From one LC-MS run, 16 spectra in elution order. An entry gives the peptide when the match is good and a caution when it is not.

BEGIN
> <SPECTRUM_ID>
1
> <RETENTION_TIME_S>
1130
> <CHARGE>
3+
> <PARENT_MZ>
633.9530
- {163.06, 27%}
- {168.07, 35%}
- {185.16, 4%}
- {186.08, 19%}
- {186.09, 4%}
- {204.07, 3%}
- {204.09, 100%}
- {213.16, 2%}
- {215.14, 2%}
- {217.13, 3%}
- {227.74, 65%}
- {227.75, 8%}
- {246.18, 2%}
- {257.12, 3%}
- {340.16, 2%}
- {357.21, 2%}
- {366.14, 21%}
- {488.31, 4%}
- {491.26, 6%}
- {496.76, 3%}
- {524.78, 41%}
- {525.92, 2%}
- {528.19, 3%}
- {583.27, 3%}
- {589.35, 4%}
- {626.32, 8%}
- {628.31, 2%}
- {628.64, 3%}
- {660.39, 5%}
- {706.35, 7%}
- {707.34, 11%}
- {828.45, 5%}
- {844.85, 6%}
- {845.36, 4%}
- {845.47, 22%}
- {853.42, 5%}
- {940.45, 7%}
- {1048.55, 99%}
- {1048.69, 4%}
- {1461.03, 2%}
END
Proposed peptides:
* AN[Glycan:HexNAc2Hex4]ATIEVK: 90%
Precursor error: +0.9 ppm
Order taken from the database: A1-N2, I5-E6, V7-K8
Labelled peaks: 168.07 = oxonium HexNAc-2H2O, 186.08 = oxonium HexNAc-H2O, 186.09 = b2+, 204.09 = oxonium HexNAc, 215.14 = internal TI, 246.18 = y2+, 257.12 = b3+, 340.16 = b4-H2O+, 357.21 = y3-H2O+, 366.14 = oxonium HexHexNAc, 488.31 = y4+, 524.78 = Y1++, 525.92 = Y4+++, 528.19 = oxonium Hex2HexNAc, 583.27 = b6-NH3+, 589.35 = y5+, 626.32 = Y2++, 660.39 = y6+, 707.34 = Y3++, 845.47 = Y0+, 1048.55 = Y1+

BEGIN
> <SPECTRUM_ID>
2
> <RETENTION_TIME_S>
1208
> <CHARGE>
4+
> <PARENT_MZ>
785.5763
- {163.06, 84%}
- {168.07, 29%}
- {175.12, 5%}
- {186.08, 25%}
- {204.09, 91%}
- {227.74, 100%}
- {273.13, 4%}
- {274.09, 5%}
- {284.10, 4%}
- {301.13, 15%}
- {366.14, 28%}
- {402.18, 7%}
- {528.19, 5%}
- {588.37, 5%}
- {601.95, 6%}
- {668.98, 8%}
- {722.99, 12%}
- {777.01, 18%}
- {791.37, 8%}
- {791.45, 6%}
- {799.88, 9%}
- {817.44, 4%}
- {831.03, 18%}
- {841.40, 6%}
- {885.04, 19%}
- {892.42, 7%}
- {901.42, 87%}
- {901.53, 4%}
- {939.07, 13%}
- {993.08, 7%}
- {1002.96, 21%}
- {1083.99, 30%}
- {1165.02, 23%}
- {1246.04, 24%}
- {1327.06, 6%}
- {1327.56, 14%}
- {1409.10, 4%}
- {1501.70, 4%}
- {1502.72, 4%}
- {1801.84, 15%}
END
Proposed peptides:
* YHTHEN[Glycan:HexNAc2Hex7]GTLEIER: 90%
Precursor error: -0.3 ppm
Order taken from the database: Y1-H2, H4-N6, G7-E12
Labelled peaks: 168.07 = oxonium HexNAc-2H2O, 175.12 = y1+, 186.08 = oxonium HexNAc-H2O, 204.09 = oxonium HexNAc, 273.13 = a2+, 301.13 = b2+, 366.14 = oxonium HexHexNAc, 402.18 = b3+, 528.19 = oxonium Hex2HexNAc, 668.98 = Y2+++, 722.99 = Y3+++, 777.01 = Y4+++, 799.88 = Y0++, 817.44 = y7+, 831.03 = Y5+++, 901.42 = Y1++, 1002.96 = Y2++, 1083.99 = Y3++, 1165.02 = Y4++, 1246.04 = Y5++, 1801.84 = Y1+

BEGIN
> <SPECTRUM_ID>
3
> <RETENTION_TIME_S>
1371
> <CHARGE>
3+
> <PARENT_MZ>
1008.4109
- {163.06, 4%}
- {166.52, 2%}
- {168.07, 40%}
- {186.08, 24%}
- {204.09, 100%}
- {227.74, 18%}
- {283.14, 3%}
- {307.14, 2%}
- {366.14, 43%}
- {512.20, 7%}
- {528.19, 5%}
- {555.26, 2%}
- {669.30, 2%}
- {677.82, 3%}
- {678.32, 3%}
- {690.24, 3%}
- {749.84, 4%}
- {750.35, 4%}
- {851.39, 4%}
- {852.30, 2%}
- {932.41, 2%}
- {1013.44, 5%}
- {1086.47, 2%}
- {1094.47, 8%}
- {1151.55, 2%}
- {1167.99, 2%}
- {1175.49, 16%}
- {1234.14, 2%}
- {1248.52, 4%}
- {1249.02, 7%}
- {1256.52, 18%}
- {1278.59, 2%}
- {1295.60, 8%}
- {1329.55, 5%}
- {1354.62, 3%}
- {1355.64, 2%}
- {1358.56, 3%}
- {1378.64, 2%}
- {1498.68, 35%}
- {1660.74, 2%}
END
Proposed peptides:
* GSPGQTVN[Glycan:HexNAc3Hex6Fuc1]FTC[Carbamidomethyl]K: 90%
Precursor error: +0.1 ppm
Order taken from the database: G1-S2, P3-V7, F9-T10, C11-K12
Labelled peaks: 168.07 = oxonium HexNAc-2H2O, 186.08 = oxonium HexNAc-H2O, 204.09 = oxonium HexNAc, 283.14 = internal PGQ, 307.14 = y2+, 366.14 = oxonium HexHexNAc, 512.20 = oxonium HexHexNAcFuc, 528.19 = oxonium Hex2HexNAc, 555.26 = y4+, 669.30 = y5+, 749.84 = Y1++, 750.35 = y6-H2O+, 851.39 = Y2++, 932.41 = Y3++, 1013.44 = Y4++, 1094.47 = Y5++, 1151.55 = y10+, 1295.60 = Y0+, 1498.68 = Y1+

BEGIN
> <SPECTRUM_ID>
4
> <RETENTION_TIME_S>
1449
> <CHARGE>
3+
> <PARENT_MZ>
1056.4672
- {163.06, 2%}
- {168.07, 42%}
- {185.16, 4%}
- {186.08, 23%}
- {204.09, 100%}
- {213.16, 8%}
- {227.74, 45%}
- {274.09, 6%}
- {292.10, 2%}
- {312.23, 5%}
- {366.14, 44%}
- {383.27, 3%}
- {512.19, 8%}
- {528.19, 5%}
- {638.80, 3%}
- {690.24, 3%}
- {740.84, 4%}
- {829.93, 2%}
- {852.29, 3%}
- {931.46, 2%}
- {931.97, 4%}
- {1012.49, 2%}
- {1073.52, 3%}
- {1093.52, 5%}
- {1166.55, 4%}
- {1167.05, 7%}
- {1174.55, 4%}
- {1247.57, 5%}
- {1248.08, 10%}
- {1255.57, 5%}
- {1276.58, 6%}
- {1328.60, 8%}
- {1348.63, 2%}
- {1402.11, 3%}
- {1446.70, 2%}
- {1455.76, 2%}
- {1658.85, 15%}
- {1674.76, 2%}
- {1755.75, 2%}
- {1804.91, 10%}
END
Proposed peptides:
* VLVAPPSEEANTTK plus an N-glycan near 1712 Da; its composition is open: 90%
Labelled peaks: 168.07 = oxonium HexNAc-2H2O, 185.16 = a2+, 186.08 = oxonium HexNAc-H2O, 204.09 = oxonium HexNAc, 213.16 = b2+, 312.23 = b3+, 366.14 = oxonium HexHexNAc, 383.27 = b4+, 512.19 = oxonium HexHexNAcFuc, 528.19 = oxonium Hex2HexNAc, 829.93 = Y1++, 931.46 = Y2++, 931.97 = Y2++ iso1, 1012.49 = Y3++, 1073.52 = y10+, 1093.52 = Y4++, 1174.55 = Y5++, 1455.76 = Y0+, 1658.85 = Y1+, 1804.91 = Y1+Fuc+

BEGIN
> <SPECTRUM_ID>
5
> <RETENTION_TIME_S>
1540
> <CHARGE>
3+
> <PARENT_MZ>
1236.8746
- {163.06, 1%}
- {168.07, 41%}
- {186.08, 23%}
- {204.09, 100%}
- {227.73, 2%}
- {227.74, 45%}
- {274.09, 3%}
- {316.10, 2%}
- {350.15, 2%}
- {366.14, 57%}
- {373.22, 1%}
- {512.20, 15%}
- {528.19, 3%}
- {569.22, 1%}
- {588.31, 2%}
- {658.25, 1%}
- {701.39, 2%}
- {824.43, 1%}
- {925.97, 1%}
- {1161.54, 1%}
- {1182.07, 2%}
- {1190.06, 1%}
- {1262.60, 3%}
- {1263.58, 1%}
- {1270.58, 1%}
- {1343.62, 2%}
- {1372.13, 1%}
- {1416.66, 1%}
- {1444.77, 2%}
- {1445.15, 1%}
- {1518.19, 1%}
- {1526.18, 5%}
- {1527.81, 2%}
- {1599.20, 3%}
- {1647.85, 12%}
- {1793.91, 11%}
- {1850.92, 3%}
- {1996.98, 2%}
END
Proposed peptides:
* ANSTGTLVITNPTR with an N-glycan of about 2264 Da, composition not settled: 90%
Labelled peaks: 168.07 = oxonium HexNAc-2H2O, 186.08 = oxonium HexNAc-H2O, 204.09 = oxonium HexNAc, 366.14 = oxonium HexHexNAc, 373.22 = y3+, 512.20 = oxonium HexHexNAcFuc, 528.19 = oxonium Hex2HexNAc, 588.31 = y5+, 701.39 = y6+, 824.43 = Y1++, 925.97 = Y2++, 1444.77 = Y0+, 1647.85 = Y1+, 1793.91 = Y1+Fuc+, 1850.92 = Y2+, 1996.98 = Y2+Fuc+

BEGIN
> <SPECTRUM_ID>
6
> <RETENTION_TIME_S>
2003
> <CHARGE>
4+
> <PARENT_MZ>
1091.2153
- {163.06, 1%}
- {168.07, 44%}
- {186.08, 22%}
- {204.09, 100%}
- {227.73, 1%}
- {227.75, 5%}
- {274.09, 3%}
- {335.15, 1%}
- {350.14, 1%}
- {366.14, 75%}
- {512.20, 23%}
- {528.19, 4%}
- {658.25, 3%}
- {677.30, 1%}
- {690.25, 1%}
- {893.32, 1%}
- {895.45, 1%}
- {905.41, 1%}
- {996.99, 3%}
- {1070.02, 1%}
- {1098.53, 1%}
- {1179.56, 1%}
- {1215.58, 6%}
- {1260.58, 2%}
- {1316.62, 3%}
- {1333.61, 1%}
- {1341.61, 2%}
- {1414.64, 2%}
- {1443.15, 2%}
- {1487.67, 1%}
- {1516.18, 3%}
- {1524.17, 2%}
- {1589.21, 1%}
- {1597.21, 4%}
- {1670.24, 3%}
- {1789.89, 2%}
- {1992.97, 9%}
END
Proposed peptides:
* FLNVTPNVEVNVEC[Carbamidomethyl]R with an N-glycan of about 2571 Da, composition not settled, taking the precursor as the M+1 isotope peak: 90%
Labelled peaks: 168.07 = oxonium HexNAc-2H2O, 186.08 = oxonium HexNAc-H2O, 204.09 = oxonium HexNAc, 274.09 = oxonium NeuAc-H2O, 335.15 = y2+, 366.14 = oxonium HexHexNAc, 512.20 = oxonium HexHexNAcFuc, 528.19 = oxonium Hex2HexNAc, 677.30 = y5+, 895.45 = Y0++, 905.41 = y7+, 996.99 = Y1++, 1070.02 = Y1+Fuc++, 1098.53 = Y2++, 1179.56 = Y3++, 1215.58 = y10+, 1260.58 = Y4++, 1316.62 = y11+, 1341.61 = Y5++, 1789.89 = Y0+, 1992.97 = Y1+

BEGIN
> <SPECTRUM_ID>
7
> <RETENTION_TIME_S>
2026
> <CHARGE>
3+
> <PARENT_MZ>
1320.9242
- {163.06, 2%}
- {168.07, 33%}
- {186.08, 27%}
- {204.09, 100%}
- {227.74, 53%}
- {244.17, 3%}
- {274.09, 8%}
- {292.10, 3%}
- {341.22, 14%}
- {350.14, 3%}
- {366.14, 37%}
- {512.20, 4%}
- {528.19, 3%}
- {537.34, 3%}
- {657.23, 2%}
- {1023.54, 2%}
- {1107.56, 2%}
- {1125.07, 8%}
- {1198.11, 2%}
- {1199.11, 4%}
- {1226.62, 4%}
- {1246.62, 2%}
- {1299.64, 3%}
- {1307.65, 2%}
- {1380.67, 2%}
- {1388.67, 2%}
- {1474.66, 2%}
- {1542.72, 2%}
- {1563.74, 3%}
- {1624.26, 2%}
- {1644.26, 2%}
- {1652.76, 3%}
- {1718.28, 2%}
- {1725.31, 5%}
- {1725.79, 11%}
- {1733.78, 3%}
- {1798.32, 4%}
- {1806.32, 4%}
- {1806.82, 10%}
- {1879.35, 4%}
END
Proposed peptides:
* VSVVNSTLAEAHWDPVPPK plus an N-glycan near 1915 Da; its composition is open: 90%
Labelled peaks: 168.07 = oxonium HexNAc-2H2O, 186.08 = oxonium HexNAc-H2O, 204.09 = oxonium HexNAc, 244.17 = y2+, 341.22 = y3+, 366.14 = oxonium HexHexNAc, 512.20 = oxonium HexHexNAcFuc, 528.19 = oxonium Hex2HexNAc, 537.34 = y5+, 1023.54 = Y0++, 1125.07 = Y1++, 1198.11 = Y1+Fuc++, 1226.62 = Y2++, 1246.62 = y11+, 1299.64 = Y2+Fuc++, 1307.65 = Y3++, 1388.67 = Y4++

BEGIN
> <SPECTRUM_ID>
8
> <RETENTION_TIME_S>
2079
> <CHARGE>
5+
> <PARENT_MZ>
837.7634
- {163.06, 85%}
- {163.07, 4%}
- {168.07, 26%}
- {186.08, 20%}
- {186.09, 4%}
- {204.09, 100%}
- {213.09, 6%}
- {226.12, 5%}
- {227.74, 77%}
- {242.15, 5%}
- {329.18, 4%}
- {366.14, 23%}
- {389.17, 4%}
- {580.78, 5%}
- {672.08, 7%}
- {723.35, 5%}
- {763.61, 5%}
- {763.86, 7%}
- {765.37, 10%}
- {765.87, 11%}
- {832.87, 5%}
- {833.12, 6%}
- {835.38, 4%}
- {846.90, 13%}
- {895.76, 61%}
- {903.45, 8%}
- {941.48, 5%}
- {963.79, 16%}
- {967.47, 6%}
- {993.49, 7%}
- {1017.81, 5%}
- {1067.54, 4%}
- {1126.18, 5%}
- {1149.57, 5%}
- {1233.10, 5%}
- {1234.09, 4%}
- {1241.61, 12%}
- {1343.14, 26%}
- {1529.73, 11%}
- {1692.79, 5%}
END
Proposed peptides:
* AN[Glycan:HexNAc2Hex8]YSLQIYPDESHYFHSVALK: 90%
Precursor error: +0.7 ppm
Order taken from the database: A1-N2, S4-L5, P9-K21
Labelled peaks: 168.07 = oxonium HexNAc-2H2O, 186.08 = oxonium HexNAc-H2O, 186.09 = b2+, 204.09 = oxonium HexNAc, 213.09 = internal PD, 242.15 = internal LQ, 329.18 = internal SLQ, 366.14 = oxonium HexHexNAc, 672.08 = Y1++++, 765.37 = y13++, 765.87 = y13++ iso1, 832.87 = b14-NH3++, 846.90 = y14++, 895.76 = Y1+++, 903.45 = y15++, 967.47 = y16++, 1067.54 = y18++, 1241.61 = Y0++, 1343.14 = Y1++, 1529.73 = y13+, 1692.79 = y14+

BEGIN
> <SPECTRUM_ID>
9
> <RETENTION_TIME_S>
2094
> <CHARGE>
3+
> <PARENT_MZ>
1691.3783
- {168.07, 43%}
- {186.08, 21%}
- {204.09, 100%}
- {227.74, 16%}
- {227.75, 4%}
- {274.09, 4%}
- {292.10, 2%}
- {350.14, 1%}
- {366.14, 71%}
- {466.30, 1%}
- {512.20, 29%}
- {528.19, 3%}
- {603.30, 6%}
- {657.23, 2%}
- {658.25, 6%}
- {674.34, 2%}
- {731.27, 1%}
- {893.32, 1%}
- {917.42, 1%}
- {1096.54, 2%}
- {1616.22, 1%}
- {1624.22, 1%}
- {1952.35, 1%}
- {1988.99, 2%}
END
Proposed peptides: unassigned

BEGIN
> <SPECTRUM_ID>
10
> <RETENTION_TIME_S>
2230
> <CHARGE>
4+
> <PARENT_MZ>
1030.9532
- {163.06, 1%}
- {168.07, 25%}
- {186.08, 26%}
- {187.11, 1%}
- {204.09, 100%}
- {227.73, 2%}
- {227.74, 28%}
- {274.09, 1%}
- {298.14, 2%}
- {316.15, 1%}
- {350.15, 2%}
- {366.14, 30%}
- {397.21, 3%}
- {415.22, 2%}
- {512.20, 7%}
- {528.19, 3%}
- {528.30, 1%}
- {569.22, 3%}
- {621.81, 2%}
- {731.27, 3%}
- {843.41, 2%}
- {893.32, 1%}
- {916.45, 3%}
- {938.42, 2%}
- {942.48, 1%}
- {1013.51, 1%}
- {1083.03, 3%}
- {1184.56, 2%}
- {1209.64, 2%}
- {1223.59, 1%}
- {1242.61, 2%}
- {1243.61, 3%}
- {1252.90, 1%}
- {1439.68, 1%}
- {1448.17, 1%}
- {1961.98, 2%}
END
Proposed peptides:
* DVTVIEGEVATISC[Carbamidomethyl]QVNK carrying about 2159 Da of N-glycan of unsettled composition: 90%
Labelled peaks: 168.07 = oxonium HexNAc-2H2O, 186.08 = oxonium HexNAc-H2O, 187.11 = a2+, 204.09 = oxonium HexNAc, 298.14 = b3-H2O+, 316.15 = b3+, 366.14 = oxonium HexHexNAc, 397.21 = b4-H2O+, 415.22 = b4+, 512.20 = oxonium HexHexNAcFuc, 528.19 = oxonium Hex2HexNAc, 528.30 = b5+, 843.41 = b8+, 942.48 = b9+, 1013.51 = b10+, 1083.03 = Y1++, 1184.56 = Y2++, 1209.64 = b12-H2O+, 1961.98 = Y0+

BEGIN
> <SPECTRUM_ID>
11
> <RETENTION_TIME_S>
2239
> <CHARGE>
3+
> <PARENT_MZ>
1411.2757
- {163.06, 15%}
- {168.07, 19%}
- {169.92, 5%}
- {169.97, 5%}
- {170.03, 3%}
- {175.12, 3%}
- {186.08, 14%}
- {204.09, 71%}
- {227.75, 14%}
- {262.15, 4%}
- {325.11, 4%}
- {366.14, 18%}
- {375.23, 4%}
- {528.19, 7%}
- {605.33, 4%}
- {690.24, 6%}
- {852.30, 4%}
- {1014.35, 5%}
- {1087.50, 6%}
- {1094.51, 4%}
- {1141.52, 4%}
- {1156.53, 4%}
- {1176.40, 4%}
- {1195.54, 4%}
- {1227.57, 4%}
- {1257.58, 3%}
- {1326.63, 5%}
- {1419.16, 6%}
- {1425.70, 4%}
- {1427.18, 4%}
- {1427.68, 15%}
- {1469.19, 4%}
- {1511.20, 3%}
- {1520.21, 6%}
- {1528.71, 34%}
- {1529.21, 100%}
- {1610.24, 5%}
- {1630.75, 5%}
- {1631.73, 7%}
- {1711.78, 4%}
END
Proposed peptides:
* GIASLTMDTHEAVVGN[Glycan:HexNAc2Hex6]YTC[Carbamidomethyl]EVTELSR: 90%
Precursor error: -0.6 ppm
Order taken from the database: G1-E11, G15-N16, T18-V21, T22-E23
Labelled peaks: 168.07 = oxonium HexNAc-2H2O, 175.12 = y1+, 186.08 = oxonium HexNAc-H2O, 204.09 = oxonium HexNAc, 262.15 = y2+, 366.14 = oxonium HexHexNAc, 375.23 = y3+, 528.19 = oxonium Hex2HexNAc, 605.33 = y5+, 1094.51 = y9+, 1156.53 = b11+, 1227.57 = b12+, 1257.58 = y10+, 1326.63 = b13+, 1425.70 = b14+, 1427.18 = Y0++, 1528.71 = Y1++, 1529.21 = Y1++ iso1

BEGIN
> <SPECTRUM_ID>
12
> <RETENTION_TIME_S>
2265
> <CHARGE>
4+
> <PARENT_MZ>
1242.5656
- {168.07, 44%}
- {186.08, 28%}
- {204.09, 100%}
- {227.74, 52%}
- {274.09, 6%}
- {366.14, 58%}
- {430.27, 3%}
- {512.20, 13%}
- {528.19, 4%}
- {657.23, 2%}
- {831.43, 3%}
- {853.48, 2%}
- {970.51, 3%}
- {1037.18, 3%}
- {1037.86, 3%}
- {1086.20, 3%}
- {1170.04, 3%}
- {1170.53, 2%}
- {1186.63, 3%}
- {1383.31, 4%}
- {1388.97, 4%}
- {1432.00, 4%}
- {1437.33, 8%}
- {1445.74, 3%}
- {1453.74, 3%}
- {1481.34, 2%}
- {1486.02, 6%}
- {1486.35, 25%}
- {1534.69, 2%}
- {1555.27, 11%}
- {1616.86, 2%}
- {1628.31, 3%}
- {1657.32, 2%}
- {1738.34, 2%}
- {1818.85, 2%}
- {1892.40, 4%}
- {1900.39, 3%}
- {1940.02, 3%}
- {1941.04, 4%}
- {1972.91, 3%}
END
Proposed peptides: no peptide assigned

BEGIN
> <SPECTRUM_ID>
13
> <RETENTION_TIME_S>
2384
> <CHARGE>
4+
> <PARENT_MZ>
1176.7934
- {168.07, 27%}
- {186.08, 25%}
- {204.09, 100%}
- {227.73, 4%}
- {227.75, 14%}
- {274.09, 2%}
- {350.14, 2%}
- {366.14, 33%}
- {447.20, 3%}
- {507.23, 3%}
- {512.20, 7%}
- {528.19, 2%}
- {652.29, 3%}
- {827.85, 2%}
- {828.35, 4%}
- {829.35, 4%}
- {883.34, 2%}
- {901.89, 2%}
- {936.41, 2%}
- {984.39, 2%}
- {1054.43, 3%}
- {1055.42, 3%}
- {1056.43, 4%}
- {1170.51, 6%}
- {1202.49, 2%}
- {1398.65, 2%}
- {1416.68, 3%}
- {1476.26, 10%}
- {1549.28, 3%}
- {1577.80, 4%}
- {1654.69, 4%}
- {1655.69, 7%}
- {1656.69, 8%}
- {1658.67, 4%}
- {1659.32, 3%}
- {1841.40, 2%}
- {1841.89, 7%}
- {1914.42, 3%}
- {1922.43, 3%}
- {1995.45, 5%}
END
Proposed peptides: no reliable match

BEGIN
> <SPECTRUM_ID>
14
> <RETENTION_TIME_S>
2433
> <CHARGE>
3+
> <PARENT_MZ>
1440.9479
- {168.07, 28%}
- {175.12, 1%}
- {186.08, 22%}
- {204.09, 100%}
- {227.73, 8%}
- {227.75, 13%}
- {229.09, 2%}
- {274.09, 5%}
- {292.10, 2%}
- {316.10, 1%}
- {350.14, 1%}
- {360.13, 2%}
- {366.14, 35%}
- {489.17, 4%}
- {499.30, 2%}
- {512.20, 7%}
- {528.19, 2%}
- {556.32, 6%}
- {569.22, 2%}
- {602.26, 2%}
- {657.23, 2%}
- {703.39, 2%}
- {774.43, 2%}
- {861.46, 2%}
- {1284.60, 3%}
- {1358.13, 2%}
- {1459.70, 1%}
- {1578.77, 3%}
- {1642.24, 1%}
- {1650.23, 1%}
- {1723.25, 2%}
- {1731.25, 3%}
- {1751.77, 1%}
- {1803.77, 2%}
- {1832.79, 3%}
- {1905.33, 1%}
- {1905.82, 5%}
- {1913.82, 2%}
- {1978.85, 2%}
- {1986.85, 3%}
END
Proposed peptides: unidentified

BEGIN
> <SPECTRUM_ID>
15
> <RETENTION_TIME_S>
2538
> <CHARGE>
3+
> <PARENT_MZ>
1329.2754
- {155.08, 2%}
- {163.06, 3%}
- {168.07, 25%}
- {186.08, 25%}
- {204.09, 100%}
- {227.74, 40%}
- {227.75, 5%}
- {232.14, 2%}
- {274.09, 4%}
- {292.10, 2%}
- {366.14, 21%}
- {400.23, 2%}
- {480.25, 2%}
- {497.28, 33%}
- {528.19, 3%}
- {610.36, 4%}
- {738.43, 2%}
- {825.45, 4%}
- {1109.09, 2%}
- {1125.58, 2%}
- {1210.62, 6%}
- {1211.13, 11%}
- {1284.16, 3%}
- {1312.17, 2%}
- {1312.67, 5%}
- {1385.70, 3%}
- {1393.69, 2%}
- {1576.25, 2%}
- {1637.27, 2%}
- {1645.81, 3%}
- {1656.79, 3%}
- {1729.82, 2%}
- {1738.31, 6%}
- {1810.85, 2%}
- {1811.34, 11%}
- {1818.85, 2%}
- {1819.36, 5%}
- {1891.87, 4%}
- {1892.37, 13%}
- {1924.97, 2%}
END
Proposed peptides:
* IGPGEPLELLC[Carbamidomethyl]NVSGALPPAGR, glycosylated (about 1769 Da of glycan, composition uncertain): 90%
Labelled peaks: 155.08 = internal GP, 168.07 = oxonium HexNAc-2H2O, 186.08 = oxonium HexNAc-H2O, 204.09 = oxonium HexNAc, 232.14 = y2+, 366.14 = oxonium HexHexNAc, 400.23 = y4+, 480.25 = y5-NH3+, 497.28 = y5+, 528.19 = oxonium Hex2HexNAc, 610.36 = y6+, 738.43 = y8+, 825.45 = y9+, 1109.09 = Y0++, 1210.62 = Y1++, 1211.13 = Y1++ iso1, 1312.17 = Y2++, 1312.67 = Y2++ iso1

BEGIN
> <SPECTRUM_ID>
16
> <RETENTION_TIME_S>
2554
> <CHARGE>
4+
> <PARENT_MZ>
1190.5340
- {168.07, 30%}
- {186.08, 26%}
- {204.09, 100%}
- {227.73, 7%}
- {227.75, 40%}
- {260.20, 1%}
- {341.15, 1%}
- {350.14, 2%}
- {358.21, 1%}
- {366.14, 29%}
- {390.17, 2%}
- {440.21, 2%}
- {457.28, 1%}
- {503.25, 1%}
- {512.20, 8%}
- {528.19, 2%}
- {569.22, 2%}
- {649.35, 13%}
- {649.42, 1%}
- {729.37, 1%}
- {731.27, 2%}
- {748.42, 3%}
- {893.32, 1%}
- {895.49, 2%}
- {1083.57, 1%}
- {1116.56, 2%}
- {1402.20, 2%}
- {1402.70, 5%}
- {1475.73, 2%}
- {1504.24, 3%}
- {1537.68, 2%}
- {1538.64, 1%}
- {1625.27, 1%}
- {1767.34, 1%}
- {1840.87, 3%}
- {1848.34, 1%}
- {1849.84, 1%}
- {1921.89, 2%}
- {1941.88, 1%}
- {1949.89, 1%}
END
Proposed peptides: no confident match

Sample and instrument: For digestion, trypsin was used. Precursors were fragmented using HCD.